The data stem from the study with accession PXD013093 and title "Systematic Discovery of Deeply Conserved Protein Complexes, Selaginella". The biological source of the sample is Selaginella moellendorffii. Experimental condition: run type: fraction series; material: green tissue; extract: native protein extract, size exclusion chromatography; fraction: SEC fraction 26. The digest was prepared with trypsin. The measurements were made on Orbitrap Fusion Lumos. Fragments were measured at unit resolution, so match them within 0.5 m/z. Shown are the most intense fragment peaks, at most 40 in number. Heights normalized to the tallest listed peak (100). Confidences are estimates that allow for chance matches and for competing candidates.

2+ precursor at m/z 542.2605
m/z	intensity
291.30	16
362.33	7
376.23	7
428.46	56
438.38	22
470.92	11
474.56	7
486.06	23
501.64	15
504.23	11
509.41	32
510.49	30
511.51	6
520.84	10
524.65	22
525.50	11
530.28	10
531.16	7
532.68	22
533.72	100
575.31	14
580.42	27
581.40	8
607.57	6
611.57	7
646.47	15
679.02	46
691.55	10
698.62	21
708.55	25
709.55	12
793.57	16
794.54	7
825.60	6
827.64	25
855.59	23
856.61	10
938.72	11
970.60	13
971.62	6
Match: LDM[Oxidation]QAAFSGK, probability 0.99
Precursor error: -0.2 ppm
Explained intensity: 62%
Cleavages seen: 7 of 9
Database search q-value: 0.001
From protein: Uncharacterized protein (SELMODRAFT_88869, D8R9B0)
Organism: Selaginella moellendorffii
Residues whose order the peaks leave open: S8-K10
Fragment matches: {"precursor-H2O 2+": 533.72, "y8 2+": 428.46, "y5": 509.41, "y6": 580.42, "y7": 708.55, "y9 2+": 486.06, "y8": 855.59, "y4": 438.38, "y3": 291.30, "b7": 793.57, "b6": 646.47, "b5": 575.31, "y9": 970.60, "y7 isotope": 709.55, "b4": 504.23, "y7-NH3": 691.55, "y8 isotope": 856.61, "y6 isotope": 581.40, "b7 isotope": 794.54, "b3": 376.23, "y9 isotope": 971.62}